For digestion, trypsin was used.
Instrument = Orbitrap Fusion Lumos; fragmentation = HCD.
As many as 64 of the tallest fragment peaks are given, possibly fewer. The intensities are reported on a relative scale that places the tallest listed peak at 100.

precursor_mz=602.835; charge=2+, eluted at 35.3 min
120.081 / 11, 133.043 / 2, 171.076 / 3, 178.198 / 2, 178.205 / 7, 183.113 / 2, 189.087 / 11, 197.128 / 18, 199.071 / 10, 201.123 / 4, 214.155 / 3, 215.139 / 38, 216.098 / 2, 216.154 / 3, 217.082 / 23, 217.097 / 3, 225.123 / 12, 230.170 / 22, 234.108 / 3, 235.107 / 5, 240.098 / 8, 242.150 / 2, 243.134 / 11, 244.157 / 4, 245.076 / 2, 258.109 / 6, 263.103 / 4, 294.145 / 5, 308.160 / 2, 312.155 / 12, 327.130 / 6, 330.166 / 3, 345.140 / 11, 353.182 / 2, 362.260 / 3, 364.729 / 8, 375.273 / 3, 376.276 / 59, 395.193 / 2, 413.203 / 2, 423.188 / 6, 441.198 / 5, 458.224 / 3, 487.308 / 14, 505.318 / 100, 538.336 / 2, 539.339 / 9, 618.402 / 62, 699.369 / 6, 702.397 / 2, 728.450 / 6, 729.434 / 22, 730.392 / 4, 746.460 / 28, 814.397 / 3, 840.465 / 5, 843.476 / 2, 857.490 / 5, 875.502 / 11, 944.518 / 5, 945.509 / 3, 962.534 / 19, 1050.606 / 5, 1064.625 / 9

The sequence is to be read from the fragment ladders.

Given a precursor m/z of 602.835 and a charge of 2+, the neutral mass equals 1203.655 Da.

Take water plus a proton (19.018) as the start and read the y series from the C-terminus:
y1 376.276: +357.258 = K(+229.16)
y2 505.318: +129.042 = E
y3 618.402: +113.084 = L/I
y4 746.460: +128.058 = Q
y5 875.502: +129.042 = E
y6 962.534: +87.032 = S
The last y ion falls 242.13 short of MH+, which corresponds to a gap that could be E + L/I

b ladder (N-terminus first), start = proton (1.007):
b2 243.134: +242.127 = a gap that could be E + L/I
b3 330.166: +87.032 = S

The steps fix <gap 242.127>SEQLEK(+229.16), where a mass stands for residues that they leave open. Any L could be I.

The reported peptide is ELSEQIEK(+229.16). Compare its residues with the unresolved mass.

EL weighs 242.127, for the gap of 242.127.
Peptide mass: 1203.655 Da (calculated).

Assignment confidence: 99%
Explained peaks: 183.11 = LS-H2O internal, 189.09 = SE-CO internal, 199.07 = SE-H2O internal, 201.12 = LS internal, 214.16 = QI-CO internal, 215.14 = a2, 217.08 = SE internal, 225.12 = b2-H2O, 230.17 = whole tag, 240.10 = EQ-H2O internal, 242.15 = QI internal, 243.13 = b2, 258.11 = EQ internal, 312.16 = b3-H2O, 327.13 = SEQ-H2O internal, 330.17 = b3, 345.14 = SEQ internal, 364.73 = y4-H2O++, 376.28 = y1, 441.20 = b4-H2O, 458.22 = LSEQ internal, 487.31 = y2-H2O, 505.32 = y2, 618.40 = y3, 728.45 = y4-H2O, 729.43 = y4-NH3, 746.46 = y4, 857.49 = y5-H2O, 875.50 = y5, 944.52 = y6-H2O, 945.51 = y6-NH3, 962.53 = y6